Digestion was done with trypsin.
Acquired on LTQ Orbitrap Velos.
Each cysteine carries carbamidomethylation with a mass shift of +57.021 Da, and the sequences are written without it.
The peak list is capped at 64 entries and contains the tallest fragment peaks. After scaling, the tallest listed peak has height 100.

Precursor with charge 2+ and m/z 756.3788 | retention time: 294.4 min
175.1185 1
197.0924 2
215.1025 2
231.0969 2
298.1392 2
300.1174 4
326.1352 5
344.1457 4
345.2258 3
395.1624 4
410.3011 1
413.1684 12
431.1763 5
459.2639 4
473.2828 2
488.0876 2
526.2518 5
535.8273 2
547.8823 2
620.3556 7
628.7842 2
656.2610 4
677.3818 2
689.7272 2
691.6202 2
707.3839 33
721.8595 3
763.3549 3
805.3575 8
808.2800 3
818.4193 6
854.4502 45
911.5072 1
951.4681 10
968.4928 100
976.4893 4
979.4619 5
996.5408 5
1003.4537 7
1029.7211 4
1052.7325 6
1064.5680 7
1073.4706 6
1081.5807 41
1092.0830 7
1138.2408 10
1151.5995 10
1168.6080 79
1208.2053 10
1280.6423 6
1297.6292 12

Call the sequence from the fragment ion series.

The precursor, m/z 756.3788 with charge state 2+, has neutral mass 1510.743 Da.

The y series is read from the C-terminus and starts from water plus a proton (19.018):
y1 175.1185: +156.1007 = R
y3 345.2258: +170.1073 = a gap (could be A + V, or G + L/I, in either order)
y4 473.2828: +128.0570 = Q
y5 620.3556: +147.0728 = F
y6 707.3839: +87.0283 = S
y7 854.4502: +147.0663 = F
y8 968.4928: +114.0426 = N
y9 1081.5807: +113.0879 = L/I
y10 1168.6080: +87.0273 = S
Difference between MH+ and the last y ion: 343.14 = an unresolved gap

b series, reading in from the N-terminus, initial value a proton (1.007):
b2 215.1025: +214.0952 = a gap (could be D + V, in either order)
b3 344.1457: +129.0432 = E
b4 431.1763: +87.0306 = S

Together the steps give {214.0952}ESLNFSFQ{170.1073}R, with each open stretch written as its mass. Leu and Ile weigh the same, so both are written L.

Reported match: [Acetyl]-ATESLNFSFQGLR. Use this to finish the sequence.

214.0952: [Acetyl]-AT, 214.095 by calculation
170.1073: GL, 170.106 by calculation
The peptide's calculated mass is 1510.742 Da.

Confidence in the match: high, 99%
Peak assignments: y1 at 175.1185 | b2-H2O at 197.0924 | b2 at 215.1025 | int TE at 231.0969 | b3-H2O at 326.1352 | b3 at 344.1457 | y3 at 345.2258 | b4-H2O at 413.1684 | b4 at 431.1763 | y4 at 473.2828 | b5-H2O at 526.2518 | y5 at 620.3556 | y6 at 707.3839 | y7 at 854.4502 | y8-NH3 at 951.4681 | y8 at 968.4928 | y9 at 1081.5807 | y10 at 1168.6080